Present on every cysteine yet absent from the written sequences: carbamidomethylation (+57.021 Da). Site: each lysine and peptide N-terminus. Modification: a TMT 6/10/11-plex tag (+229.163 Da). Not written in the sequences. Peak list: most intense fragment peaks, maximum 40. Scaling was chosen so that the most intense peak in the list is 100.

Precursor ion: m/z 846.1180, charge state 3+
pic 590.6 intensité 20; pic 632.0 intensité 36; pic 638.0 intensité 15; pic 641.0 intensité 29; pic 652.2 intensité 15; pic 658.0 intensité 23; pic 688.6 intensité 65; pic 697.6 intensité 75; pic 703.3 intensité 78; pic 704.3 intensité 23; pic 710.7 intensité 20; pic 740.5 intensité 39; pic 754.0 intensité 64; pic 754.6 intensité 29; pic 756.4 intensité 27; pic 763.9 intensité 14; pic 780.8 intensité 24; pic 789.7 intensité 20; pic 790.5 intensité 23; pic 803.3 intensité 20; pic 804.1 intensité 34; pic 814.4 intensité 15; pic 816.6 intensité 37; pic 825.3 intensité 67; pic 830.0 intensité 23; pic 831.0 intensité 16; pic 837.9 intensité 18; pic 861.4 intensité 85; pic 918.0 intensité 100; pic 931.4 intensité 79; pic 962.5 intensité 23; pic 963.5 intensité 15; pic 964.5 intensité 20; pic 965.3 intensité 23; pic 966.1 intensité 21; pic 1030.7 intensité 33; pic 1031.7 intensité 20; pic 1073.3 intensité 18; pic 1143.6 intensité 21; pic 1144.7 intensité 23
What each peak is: y6 at 703.3 | y7 at 816.6 | y8 at 931.4 | y9 at 1030.7 | y10 at 1143.6 | b9++ at 590.6 | b10++ at 641.0 | b11++ at 697.6 | b12++ at 754.0 | b14++ at 861.4 | b15++ at 918.0 | b18++ at 1073.3 | b10-H2O++ at 632.0 | b11-H2O++ at 688.6 | y6 iso1 at 704.3 | y9 iso1 at 1031.7
Candidates:
1. GHTQLANIDTLIVDLPDVGCR - 99%
Modified residues: only the fixed ones
Molecular formula: C106[13C]4H183N30[15N]O35S
Theoretical neutral mass: 2535.3318 Da
Backbone bonds with an ion: 8 of 20
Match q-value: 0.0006
Source protein: SSS sodium solute transporter (PAPYR_6955, A0ABQ8UI54)
Observed mass: 2535.332 Da

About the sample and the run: The sample originates from Paratrimastix pyriformis. Sample conditions: material: cells; tmt channels: differential centrifugation subcellular fractions (LOPIT). Proteins were proteolysed with trypsin. The measurements used Orbitrap Fusion as the mass spectrometer and CID for fragmentation. Fragment m/z values are accurate only to about 0.5.